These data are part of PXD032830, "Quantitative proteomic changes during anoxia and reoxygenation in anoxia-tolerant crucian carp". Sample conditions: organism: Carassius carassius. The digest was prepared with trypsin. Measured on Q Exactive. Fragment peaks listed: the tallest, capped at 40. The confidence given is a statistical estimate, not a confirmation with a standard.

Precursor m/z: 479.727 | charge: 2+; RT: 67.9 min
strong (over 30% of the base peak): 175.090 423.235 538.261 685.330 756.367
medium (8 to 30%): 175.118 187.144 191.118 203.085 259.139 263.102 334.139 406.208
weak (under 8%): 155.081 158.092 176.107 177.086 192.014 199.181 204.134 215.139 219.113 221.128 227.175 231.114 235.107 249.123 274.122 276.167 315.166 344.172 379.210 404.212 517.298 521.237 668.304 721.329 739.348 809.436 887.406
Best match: AMAFDFTR
Confidence in the match: high, 99%
Chemical formula: C43H63N11O12S | Monoisotopic mass: 957.4378 Da | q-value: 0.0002
Labelled peaks: 175.118 [y1] | 276.167 [y2] | 423.235 [y3] | 538.261 [y4] | 685.330 [y5] | 756.367 [y6] | 887.406 [y7] | 203.085 [b2] | 274.122 [b3] | 158.092 [y1-NH3] | 259.139 [y2-NH3] | 406.208 [y3-NH3] | 521.237 [y4-NH3] | 668.304 [y5-NH3] | 175.090 [a2] | 191.118 [AF-CO internal] | 219.113 [AF internal] | 221.128 [FT-CO internal] | 231.114 [FT-H2O internal] | 235.107 [FD-CO internal] | 249.123 [FT internal] | 263.102 [FD internal] | 334.139 [AFD internal]